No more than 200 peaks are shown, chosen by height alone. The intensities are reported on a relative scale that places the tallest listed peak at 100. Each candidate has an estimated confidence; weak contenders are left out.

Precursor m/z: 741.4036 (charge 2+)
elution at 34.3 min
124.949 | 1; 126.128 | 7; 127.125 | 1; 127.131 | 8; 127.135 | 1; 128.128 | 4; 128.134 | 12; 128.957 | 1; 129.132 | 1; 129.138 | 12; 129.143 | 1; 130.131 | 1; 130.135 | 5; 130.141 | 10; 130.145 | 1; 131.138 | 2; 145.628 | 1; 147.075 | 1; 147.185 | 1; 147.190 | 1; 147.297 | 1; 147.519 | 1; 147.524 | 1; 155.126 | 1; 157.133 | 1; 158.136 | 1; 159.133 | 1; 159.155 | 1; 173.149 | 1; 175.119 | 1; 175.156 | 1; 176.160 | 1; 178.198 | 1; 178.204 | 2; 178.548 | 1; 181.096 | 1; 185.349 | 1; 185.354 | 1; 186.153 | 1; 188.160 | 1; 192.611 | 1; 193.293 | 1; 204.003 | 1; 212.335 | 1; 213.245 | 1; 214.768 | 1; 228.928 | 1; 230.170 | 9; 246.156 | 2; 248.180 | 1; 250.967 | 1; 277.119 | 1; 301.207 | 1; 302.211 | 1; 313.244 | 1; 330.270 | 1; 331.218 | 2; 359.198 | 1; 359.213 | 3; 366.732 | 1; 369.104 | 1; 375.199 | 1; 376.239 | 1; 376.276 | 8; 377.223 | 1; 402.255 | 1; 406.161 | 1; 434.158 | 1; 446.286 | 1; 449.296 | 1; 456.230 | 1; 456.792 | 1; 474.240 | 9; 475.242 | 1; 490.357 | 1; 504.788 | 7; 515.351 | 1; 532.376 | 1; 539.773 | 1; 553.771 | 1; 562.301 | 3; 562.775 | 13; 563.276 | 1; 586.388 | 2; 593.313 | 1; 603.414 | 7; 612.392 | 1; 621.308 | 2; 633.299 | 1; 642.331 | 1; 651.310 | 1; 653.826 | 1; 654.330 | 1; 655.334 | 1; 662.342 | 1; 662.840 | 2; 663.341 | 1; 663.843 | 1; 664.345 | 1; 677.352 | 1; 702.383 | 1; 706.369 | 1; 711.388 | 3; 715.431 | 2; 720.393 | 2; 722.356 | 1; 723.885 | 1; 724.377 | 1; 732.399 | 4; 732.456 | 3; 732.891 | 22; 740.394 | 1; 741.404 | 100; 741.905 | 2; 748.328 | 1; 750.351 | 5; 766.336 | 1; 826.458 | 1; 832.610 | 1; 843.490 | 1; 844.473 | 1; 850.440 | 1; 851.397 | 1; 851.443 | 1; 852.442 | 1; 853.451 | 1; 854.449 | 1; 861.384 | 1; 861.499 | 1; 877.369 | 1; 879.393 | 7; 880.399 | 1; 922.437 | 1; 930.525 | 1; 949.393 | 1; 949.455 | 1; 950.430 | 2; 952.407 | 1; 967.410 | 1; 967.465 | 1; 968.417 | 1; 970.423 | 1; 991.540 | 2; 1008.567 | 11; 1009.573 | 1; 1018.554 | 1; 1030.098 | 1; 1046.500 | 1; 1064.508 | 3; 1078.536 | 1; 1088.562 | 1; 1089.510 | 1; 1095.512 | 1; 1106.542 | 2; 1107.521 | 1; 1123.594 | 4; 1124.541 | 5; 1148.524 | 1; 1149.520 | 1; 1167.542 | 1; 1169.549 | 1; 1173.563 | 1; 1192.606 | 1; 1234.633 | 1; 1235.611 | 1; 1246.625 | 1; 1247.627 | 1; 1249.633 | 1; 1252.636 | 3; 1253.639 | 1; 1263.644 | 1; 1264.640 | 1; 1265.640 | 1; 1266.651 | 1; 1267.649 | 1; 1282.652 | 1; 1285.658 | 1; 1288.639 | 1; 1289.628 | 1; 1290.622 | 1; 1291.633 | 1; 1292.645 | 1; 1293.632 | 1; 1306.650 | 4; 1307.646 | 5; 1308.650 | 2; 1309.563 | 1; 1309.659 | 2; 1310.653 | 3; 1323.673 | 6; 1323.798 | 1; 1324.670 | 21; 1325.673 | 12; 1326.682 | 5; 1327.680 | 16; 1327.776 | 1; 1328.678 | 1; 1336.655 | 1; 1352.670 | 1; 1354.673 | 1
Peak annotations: y1 376.276 | y2 532.376 | y3 603.414 | y4 732.456 | y4^2+ 366.732 | y5 861.499 | y6 1008.567 | y6^2+ 504.788 | y7 1123.594 | y7^2+ 562.301 | b1 359.213 | b2 474.240 | b3 621.308 | b4 750.351 | b5 879.393 | b6 950.430 | b7^2+ 553.771 | y2-NH3 515.351 | y3-NH3 586.388 | y4-NH3 715.431 | y5-H2O 843.490 | y5-NH3 844.473 | y6-NH3 991.540 | b2-H2O 456.230 | b5-H2O 861.384 | b7-NH3 1089.510 | a1 331.218 | a3 593.313 | a4 722.356 | a5 851.397 | a6 922.437 | precursor-H2O^2+ 732.399 | precursor-NH3^2+ 732.891 | precursor^2+ 741.404 | internal FE 277.119 | internal FEE 406.161 | tag ion 230.170 | tag reporter 126.128 | tag reporter 127.125 | tag reporter 127.131 | tag reporter 127.135 | tag reporter 128.128 | tag reporter 128.134 | tag reporter 129.132 | tag reporter 129.138 | tag reporter 129.143 | tag reporter 130.131 | tag reporter 130.135 | tag reporter 130.141 | tag reporter 130.145 | tag reporter 131.138 | b2 M+1 475.242 | precursor^2+ M+1 741.905 | b5 M+1 880.399 | y6 M+1 1009.573
Best candidate: [TMT6plex]-EDFEEARK[TMT6plex]
Certainty: firm
Mass error: -0.1 ppm
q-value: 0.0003
Protein match: Argininosuccinate synthase (Ass1, P16460)
Position in protein: 42-49
Precursor neutral mass: 1480.793 Da

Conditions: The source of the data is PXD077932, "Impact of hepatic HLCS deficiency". Sample source (organism): Mus musculus. Conditions of this sample: run type: fraction series; material: liver; genotype: Hlcs floxed; time: 24 h fasted; tmt mix: eGFP-injected control and iCre-injected Hlcs liver knockout; fraction: 12. The protein sample was treated with trypsin for digestion. The mass spectrometer used was Orbitrap Fusion Lumos, with HCD as the fragmentation method.